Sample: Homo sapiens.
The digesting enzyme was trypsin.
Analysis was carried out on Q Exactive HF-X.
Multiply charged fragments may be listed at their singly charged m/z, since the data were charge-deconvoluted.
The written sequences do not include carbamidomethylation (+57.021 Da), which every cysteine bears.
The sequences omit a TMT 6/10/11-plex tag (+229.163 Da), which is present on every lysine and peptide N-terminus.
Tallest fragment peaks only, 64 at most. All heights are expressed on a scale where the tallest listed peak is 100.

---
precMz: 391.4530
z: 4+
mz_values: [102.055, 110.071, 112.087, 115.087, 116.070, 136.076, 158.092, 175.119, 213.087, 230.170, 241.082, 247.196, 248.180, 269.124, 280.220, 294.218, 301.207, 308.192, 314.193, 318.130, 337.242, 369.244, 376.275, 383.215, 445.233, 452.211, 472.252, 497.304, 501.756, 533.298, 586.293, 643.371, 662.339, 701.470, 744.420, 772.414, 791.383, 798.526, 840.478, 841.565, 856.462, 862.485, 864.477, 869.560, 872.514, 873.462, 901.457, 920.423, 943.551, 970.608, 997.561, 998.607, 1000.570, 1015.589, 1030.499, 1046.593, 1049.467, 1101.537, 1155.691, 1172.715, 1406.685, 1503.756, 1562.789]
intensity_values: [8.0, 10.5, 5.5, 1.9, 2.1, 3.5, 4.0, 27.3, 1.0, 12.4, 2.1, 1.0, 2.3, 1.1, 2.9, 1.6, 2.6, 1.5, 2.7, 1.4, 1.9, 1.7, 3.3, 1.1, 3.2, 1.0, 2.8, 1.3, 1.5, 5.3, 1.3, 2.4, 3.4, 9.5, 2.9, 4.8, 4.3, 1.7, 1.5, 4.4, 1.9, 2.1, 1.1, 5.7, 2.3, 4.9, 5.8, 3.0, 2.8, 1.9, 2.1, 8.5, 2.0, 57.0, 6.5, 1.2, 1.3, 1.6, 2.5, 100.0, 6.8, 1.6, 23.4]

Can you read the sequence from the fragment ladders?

Precursor m/z 391.4530 at 4+ works out to 1561.783 Da neutral mass.

The y ladder begins at 19.018 (water plus a proton) and is read from the C-terminus:
y1 175.119: +156.101 = R
y ion 533.298: +358.179 = unidentified residues
y ion 662.339: +129.041 = E
y ion 791.383: +129.044 = E
y ion 920.423: +129.040 = E
y ion 1049.467: +129.044 = E
What remains between the final y ion and the whole peptide (MH+)? 513.32 = perhaps Q + R, after taking off the terminal +229.16 (order unknown)

From a start of one proton (1.007), the b ions read from the N-terminal end:
b ion 643.371: +642.364 = unidentified residues
b ion 772.414: +129.043 = E
b ion 901.457: +129.043 = E
b ion 1030.499: +129.042 = E
b ion 1101.537: +71.038 = A
From the last b ion up to MH+ less water: 443.24 = unidentified residues

Given the precursor mass, the b ion at 1101.537 and the y ion at 175.119 break bonds that are 287.14 apart: perhaps M + R, or T + W (order unknown)

Sequence with mass gaps: [513.32 Da]EEEEA[287.14 Da]R.

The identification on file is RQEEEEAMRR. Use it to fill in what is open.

513.32: (tmt)-RQ, 513.323 by calculation
287.14: MR, 287.142 by calculation
The whole peptide comes to 1561.783 Da, against 1561.783 measured.

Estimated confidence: 0.99
Identified fragments:
ion	m/z
immonium E	102.055
immonium R-NH3	112.087
y1-NH3	158.092
y1	175.119
tag ion	230.170
y2-NH3	314.193
y3-NH3	445.233
b2-NH3	497.304
y4	533.298
b3	643.371
y5	662.339
a4	744.420
b4	772.414
y6	791.383
a5	873.462
b5	901.457
y7	920.423
b6	1030.499
y8	1049.467
b7	1101.537
prec	1562.789